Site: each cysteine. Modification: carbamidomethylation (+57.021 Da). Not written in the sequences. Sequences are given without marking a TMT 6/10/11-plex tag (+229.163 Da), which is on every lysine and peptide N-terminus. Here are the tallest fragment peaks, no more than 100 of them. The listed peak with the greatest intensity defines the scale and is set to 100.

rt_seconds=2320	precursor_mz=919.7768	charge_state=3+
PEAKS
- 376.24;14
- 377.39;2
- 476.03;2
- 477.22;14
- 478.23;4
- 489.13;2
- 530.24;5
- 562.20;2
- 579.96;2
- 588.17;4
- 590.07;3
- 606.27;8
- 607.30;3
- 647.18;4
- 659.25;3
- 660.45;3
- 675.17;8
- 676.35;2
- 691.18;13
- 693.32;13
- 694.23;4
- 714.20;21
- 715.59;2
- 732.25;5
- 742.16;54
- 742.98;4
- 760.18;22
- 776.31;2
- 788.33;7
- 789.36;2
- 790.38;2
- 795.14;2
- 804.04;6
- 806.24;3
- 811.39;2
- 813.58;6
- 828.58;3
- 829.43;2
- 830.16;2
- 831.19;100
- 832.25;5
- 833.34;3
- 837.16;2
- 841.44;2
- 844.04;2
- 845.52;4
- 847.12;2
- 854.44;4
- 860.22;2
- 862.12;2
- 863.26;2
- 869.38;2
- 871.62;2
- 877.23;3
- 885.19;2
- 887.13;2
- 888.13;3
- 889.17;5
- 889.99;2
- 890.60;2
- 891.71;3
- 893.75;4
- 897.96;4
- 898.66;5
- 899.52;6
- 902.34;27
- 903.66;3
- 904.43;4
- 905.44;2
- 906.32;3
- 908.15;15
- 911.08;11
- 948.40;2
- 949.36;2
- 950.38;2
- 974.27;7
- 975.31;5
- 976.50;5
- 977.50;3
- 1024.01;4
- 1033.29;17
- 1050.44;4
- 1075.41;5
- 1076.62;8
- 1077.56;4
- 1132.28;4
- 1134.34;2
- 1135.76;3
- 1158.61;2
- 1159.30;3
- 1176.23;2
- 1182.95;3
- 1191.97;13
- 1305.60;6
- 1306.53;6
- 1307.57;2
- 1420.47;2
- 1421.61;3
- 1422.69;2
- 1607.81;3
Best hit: NSVEEWTTEDWTEDLSETK (99%)
Formula: C114[13C]8H183N25[15N]2O45; Monoisotopic mass: 2756.3070 Da; Precursor mass error: +0.6 ppm; Cleavages seen: 10 of 18; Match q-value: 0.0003; Observed mass: 2756.309 Da
Interpreted peaks: 1033.29 = b15++, 477.22 = y2, 376.24 = y1, 1191.97 = b18++, 693.32 = y4, 1076.62 = b16++, 606.27 = y3, 788.33 = b5, 1305.60 = b9, 530.24 = b3, 1075.41 = b7, 478.23 = y2 iso1, 854.44 = b12++, 904.43 = y6-NH3, 694.23 = y4 iso1, 1050.44 = y7, 659.25 = b4, 607.30 = y3 iso1, 377.39 = y1 iso1, 905.44 = y6-NH3 iso1

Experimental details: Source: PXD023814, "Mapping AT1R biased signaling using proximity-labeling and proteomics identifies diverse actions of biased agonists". Species: Homo sapiens. Conditions of this sample: material: cells (streptavidin-enriched proximity-labeled proteins); genotype: doxycycline-inducible AT1R-APEX overexpression; extract: biotin-streptavidin enrichment; method: TMT multiplexed labeling, Orbitrap. The protease used was trypsin. Spectra were acquired by CID fragmentation. Low-resolution MS/MS; allow 0.5 m/z on fragment masses.